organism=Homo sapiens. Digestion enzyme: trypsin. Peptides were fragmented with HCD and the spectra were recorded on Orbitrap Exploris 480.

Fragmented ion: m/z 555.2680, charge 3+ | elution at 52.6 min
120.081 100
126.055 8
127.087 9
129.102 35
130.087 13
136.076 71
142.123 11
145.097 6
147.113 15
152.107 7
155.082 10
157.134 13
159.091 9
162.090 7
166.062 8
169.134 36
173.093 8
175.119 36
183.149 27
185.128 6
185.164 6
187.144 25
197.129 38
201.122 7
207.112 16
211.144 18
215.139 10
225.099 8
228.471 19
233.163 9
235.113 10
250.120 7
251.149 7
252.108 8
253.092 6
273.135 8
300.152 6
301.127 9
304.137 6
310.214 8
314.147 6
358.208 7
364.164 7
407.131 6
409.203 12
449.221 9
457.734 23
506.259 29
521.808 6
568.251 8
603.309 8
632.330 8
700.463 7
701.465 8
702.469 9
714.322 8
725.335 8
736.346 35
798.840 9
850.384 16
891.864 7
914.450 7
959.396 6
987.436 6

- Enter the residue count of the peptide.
  Residue count: 15.

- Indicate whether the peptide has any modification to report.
  None.

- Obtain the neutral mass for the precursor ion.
  The expression (m/z − 1.00728) × 3 evaluates to 1662.782 Da.

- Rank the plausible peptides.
  #1 LTALDYHNPAGFNCK (99%)

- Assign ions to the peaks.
  - 120.081: Imm-F
- 129.102: y1-H2O
- 130.087: y1-NH3
- 136.076: Imm-Y
- 147.113: y1
- 187.144: a2
- 197.129: b2-H2O
- 215.139: b2
- 250.120: y2
- 300.152: int. ALD
- 364.164: y3
- 568.251: y5
- 725.335: y13 2+
- 736.346: y7
- 850.384: y8
- 987.436: y9

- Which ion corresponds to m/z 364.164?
  You are looking at y3 at m/z 364.164, which corresponds to the last 3 residues (NCK), charge 1+.